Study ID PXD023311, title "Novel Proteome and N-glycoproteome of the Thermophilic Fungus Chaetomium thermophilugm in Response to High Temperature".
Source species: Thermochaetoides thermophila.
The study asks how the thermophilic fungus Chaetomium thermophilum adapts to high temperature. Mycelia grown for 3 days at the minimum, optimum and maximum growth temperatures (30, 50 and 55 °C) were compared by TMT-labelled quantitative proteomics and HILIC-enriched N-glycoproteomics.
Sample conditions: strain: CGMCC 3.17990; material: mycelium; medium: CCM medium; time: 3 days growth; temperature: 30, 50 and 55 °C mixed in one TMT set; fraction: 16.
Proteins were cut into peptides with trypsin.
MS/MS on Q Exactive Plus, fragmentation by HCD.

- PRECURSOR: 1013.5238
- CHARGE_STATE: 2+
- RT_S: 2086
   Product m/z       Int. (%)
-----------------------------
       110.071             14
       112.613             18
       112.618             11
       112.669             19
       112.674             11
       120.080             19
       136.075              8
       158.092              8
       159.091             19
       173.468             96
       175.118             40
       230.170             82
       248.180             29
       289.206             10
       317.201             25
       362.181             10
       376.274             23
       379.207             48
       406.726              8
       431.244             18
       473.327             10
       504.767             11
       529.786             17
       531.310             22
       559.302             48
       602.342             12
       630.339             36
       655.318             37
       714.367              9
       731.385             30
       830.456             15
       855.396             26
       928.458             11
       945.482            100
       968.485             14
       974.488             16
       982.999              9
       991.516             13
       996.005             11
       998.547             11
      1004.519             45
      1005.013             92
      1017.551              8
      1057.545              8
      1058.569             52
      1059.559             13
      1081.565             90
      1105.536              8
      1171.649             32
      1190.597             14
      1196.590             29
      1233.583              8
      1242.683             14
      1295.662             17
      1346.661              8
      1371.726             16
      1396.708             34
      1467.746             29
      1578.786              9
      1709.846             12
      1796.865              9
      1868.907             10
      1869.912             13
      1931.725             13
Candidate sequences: {"[TMT6plex]-SNQATVDLIAEFEGFR": "confident"}
Modifications: a TMT 6/10/11-plex tag on the N-terminus
Formula: C87[13C]4H141N22[15N]O29
Mass error: -2.0 ppm
Matched intensity: 70%
Backbone bonds with an ion: 13 of 15
Organism: Chaetomium thermophilum
Residues the ladder does not order: F12-E13, G14-F15
Fragment ions: imm(F) (120.080), y1-NH3 (158.092), y1 (175.118), intact tag (230.170), a1 (289.206), b1 (317.201), y3-NH3 (362.181), y3 (379.207), b2 (431.244), a3 (531.310), b3 (559.302), a4 (602.342), b4 (630.339), y5 (655.318), b5-NH3 (714.367), b5 (731.385), b6 (830.456), y7 (855.396), b7-NH3 (928.458), b7 (945.482), y8 (968.485), precursor-H2O 2+ (1004.519), precursor-NH3 2+ (1005.013), b8 (1058.569), y9 (1081.565), b9 (1171.649), y10 (1196.590), b10 (1242.683), y11 (1295.662), b11 (1371.726), y12 (1396.708), y13 (1467.746), y14-NH3 (1578.786), y15 (1709.846)